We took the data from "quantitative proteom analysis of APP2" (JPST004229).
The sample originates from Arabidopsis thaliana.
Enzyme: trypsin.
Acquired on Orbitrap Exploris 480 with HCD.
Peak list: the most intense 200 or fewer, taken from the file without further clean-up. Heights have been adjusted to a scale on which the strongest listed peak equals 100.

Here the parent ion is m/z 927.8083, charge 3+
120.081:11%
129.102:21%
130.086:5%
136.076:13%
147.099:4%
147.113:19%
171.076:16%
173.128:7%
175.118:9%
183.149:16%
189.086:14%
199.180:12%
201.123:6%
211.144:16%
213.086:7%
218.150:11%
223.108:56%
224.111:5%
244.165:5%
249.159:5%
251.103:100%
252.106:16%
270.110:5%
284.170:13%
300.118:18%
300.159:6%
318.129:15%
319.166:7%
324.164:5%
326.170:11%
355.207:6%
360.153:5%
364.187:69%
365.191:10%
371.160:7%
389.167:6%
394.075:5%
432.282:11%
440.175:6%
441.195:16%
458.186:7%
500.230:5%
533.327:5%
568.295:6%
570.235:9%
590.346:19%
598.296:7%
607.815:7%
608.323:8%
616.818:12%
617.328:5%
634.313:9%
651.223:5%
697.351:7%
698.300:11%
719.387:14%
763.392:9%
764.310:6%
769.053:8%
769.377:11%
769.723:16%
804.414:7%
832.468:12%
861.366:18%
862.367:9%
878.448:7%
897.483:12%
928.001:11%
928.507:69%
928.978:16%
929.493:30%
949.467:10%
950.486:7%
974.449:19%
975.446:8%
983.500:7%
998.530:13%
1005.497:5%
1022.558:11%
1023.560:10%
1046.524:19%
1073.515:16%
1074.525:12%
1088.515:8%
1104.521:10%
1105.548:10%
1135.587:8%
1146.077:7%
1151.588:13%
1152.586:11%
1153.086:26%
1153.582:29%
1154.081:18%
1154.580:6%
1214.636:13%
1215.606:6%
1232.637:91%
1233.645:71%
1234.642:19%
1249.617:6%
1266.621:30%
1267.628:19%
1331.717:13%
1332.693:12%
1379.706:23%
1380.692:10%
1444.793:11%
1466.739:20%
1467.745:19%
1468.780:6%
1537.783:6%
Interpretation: SYILPLDDEQYLVPHTSLVQDAHK, 0.99
Chemical formula: C126H193N31O40; Calculated mass: 2780.4021 Da; Bond coverage: 15 of 23; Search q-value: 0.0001; Observed mass: 2780.403 Da; Order not shown by the fragments: S1-Y2, P5-E9, Q10-Y11, S17-L18, Q20-D21
What each peak is:
129.102  y1-18
130.086  y1-17
136.076  immonium Y
147.113  y1
171.076  int. TS-18
173.128  int. SL-28
183.149  int. LP-28
189.086  int. TS
201.123  int. SL
211.144  int. LP
223.108  a2
224.111  a2+i
251.103  b2
252.106  b2+i
284.170  y2
326.170  int. PLD
355.207  y3
364.187  b3
365.191  b3+i
441.195  int. PLDD
568.295  y10^2
598.296  y5
607.815  y11-18^2
616.818  y11^2
697.351  y6
698.300  int. PLDDEQ
897.483  y8
998.530  y9
1046.524  b9
1135.587  y10
1153.086  y20^2
1153.582  y20^2+i
1154.081  y20^2+2i
1154.580  y20^2+3i
1214.636  y11-18
1215.606  y11-17
1232.637  y11
1233.645  y11+i
1234.642  y11+2i
1249.617  b22^2
1331.717  y12
1444.793  y13